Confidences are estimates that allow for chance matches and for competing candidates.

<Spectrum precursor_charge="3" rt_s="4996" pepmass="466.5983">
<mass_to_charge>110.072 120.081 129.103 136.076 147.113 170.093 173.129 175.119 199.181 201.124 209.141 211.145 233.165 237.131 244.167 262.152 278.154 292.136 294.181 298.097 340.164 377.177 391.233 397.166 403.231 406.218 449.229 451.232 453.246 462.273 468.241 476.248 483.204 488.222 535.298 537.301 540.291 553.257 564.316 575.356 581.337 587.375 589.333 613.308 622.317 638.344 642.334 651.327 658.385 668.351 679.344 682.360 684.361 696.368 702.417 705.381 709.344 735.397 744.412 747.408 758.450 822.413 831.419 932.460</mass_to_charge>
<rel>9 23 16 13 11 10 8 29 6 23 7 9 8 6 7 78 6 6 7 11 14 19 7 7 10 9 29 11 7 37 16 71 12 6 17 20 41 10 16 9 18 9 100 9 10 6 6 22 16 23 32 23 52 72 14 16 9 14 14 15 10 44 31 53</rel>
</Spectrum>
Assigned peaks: 175.119 -> y1, 201.124 -> a2, 262.152 -> y2, 340.164 -> internal PQN, 377.177 -> y3, 453.246 -> internal PQNL, 476.248 -> y4, 564.316 -> b5-H2O, 589.333 -> y5, 679.344 -> b6-NH3, 696.368 -> b6, 702.417 -> y6
Peptide candidates:
1. DIKPQNLLVDSR (0.99)
Calculated monoisotopic mass: 1396.7674 Da; Matched intensity: 37%; Bonds covered: 6 of 11; Source protein: CMGC kinase, GSK family TgPK3 (BN1205_081010, B9Q1F6); Location: 176-187; Taxon: Toxoplasma gondii; Measured neutral mass: 1396.773 Da; Order not fixed by the main ion series: D1-N6

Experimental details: Species in the dataset: Homo sapiens and Toxoplasma gondii RH. Experimental condition: strain: RH AP2XII-1 mAID / AP2XI-2 mAID; material: infected human foreskin fibroblast cells; genotype: AP2XII-1 and AP2XI-2 conditional double knockdown (auxin-inducible degron); treatment: indole-3-acetic acid (AP2 depletion); time: 48 h; medium: DMEM with 10% fetal bovine serum. Digestion of the proteins employed trypsin. Run on Q Exactive HF.